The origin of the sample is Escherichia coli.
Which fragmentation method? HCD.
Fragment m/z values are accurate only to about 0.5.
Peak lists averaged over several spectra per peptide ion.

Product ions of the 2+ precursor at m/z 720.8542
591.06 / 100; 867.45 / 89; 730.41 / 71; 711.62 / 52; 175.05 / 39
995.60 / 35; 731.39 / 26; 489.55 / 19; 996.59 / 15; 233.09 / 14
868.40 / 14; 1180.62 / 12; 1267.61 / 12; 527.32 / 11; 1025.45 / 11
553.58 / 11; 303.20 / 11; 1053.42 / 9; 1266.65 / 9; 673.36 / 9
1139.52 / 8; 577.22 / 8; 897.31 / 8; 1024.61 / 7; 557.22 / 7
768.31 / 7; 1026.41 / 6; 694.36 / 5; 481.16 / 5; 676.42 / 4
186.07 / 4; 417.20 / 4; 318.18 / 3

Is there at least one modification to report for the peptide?
Modifications to report: none.

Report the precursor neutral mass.
1439.694 Da, calculated as (m/z − 1.00728) × 2.

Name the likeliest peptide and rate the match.
* MEGQQHGEQLKR | firm

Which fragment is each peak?
591.06 → y10²⁺
867.45 → y7
730.41 → y6
711.62 → p-H2O²⁺
175.05 → y1
995.60 → y8
731.39 → y6+i
489.55 → y8-H2O²⁺
996.59 → y8+i
233.09 → a2
868.40 → y7+i
1180.62 → y10
527.32 → y4-NH3
1025.45 → b9
553.58 → y9-H2O²⁺
303.20 → y2
1266.65 → b11
673.36 → y5
897.31 → b8
557.22 → b5-NH3
768.31 → b7
1026.41 → b9+i
694.36 → b6-NH3
318.18 → b3